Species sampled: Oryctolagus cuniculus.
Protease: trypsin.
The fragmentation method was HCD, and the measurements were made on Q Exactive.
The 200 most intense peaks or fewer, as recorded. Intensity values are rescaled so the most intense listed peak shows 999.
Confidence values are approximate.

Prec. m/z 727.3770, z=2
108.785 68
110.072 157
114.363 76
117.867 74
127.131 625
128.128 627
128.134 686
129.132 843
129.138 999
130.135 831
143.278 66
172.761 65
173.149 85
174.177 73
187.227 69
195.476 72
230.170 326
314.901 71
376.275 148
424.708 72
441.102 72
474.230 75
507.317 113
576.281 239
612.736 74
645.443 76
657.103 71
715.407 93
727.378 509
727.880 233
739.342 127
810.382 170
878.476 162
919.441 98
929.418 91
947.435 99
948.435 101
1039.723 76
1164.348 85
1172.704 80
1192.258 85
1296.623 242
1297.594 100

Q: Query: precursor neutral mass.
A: It comes to 1452.739 Da, via (m/z − 1.00728) × 2.

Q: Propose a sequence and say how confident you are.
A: [+229.1629]-GSSDYAHMK[+229.1629] (confidence 99%)

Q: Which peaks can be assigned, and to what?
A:
110.072	imm H
127.131	tag reporter
128.128	tag reporter
128.134	tag reporter
129.132	tag reporter
129.138	tag reporter
130.135	tag reporter
230.170	whole tag
376.275	y1
474.230	b7++
507.317	y2
576.281	b4
715.407	y4
727.378	p++
727.880	p++ isotope
739.342	b5
810.382	b6
878.476	y5
919.441	a7
929.418	b7-H2O
947.435	b7
948.435	b7 isotope

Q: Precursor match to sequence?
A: The calculated value is m/z 727.3791, and the resulting error is -2.9 ppm.

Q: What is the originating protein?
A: Nebulette (NEBL, A0A5F9D632), residues 136 to 144.

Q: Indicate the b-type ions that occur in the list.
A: b4, b5, b6 and b7.